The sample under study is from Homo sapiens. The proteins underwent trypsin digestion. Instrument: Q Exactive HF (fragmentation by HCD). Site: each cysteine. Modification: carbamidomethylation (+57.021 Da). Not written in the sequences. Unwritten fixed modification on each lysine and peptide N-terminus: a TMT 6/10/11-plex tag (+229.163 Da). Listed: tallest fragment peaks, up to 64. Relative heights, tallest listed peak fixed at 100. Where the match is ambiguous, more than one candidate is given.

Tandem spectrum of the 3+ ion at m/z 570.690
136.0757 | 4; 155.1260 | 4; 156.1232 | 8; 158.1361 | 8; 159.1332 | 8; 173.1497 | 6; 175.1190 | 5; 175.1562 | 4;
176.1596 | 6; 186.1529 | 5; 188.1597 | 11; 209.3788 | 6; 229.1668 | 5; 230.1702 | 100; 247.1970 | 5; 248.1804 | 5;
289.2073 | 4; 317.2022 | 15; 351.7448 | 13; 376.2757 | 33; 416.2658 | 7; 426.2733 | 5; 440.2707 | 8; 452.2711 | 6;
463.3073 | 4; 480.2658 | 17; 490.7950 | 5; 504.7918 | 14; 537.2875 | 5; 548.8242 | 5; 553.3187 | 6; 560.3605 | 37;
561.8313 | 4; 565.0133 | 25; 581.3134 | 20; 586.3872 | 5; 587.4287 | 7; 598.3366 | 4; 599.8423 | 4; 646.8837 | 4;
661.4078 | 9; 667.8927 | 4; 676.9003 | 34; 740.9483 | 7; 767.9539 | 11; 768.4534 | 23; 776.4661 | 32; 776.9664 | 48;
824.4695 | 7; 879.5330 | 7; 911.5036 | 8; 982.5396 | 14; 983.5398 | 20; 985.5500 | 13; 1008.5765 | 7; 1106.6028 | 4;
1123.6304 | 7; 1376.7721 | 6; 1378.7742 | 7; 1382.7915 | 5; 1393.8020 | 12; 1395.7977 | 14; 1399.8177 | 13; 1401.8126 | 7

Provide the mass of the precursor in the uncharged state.
Taking the proton mass 1.00728 off the m/z and then multiplying by 3 gives 1709.048 Da.

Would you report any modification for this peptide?
Nope.

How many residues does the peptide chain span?
8 amino acid residues.

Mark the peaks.
376.2757 → y1 +K
351.7448 → y4^2 +VAR
416.2658 → y5^2 +E
1123.6304 → y7 +YE
587.4287 → b1 +K
879.5330 → b3 +YE
440.2707 → b3^2
1008.5765 → b4 +E
504.7918 → b4^2
667.8927 → b7^2 +VAR
586.3872 → y3-NH3
1106.6028 → y7-NH3
553.3187 → y7-H2O^2
565.0133 → prec-NH3^3
136.0757 → imm Y
230.1702 → tag ion

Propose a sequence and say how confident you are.
KYEEVARK, fairly confident, 95%

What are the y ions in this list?
y1, y4, y5 and y7.

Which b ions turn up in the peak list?
b1, b3, b4 and b7.

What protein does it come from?
Tropomyosin beta chain (TPM2, P07951), residues 161 to 168; number of other genes with the same peptide: 3.